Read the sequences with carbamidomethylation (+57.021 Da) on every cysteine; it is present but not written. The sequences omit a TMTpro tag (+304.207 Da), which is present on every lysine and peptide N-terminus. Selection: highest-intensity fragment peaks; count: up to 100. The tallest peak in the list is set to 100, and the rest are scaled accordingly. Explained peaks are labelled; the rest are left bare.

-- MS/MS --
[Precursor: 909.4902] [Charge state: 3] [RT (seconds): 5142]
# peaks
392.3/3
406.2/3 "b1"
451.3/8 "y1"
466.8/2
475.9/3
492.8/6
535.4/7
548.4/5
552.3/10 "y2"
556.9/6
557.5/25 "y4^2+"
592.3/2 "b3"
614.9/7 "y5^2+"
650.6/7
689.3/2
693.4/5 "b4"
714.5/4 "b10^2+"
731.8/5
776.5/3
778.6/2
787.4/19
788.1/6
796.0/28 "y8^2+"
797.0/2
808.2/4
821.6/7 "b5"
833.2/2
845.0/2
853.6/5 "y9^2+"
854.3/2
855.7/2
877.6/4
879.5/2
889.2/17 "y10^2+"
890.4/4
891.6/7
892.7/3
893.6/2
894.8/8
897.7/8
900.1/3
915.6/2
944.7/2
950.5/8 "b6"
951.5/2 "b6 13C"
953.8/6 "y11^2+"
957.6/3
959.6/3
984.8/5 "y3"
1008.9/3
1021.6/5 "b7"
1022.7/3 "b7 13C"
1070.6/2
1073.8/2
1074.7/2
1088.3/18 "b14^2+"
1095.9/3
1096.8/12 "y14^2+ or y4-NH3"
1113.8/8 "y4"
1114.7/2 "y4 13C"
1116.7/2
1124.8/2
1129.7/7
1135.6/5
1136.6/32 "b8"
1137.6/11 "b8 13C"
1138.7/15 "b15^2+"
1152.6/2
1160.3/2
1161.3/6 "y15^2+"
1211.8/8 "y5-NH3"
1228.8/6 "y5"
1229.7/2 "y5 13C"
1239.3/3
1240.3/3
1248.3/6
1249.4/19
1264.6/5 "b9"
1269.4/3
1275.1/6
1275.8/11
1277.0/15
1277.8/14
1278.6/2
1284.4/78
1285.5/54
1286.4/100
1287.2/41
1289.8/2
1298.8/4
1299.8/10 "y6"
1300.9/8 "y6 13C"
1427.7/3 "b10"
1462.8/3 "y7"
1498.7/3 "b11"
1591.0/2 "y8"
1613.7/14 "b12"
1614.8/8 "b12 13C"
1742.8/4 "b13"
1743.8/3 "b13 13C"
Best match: TEGTQEADQYADEKTK [99%]
Calculated mass: 2725.4228 Da
Explained intensity: 38%
Species: Homo sapiens
Order taken from the database: E2-G3

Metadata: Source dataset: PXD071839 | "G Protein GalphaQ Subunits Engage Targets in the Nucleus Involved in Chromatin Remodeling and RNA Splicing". Material from Homo sapiens was analysed. Sample conditions: strain: HEK293A; material: cells; extract: streptavidin pulldown of biotinylated proteins; multiplexed conditions: Galphaq(Q209L)-TurboID, Galphaq(wild type)-TurboID, TurboID-CaaX control. The proteins had been digested by trypsin. Instrument: Orbitrap Fusion (fragmentation by CID). Fragment m/z values are accurate only to about 0.5.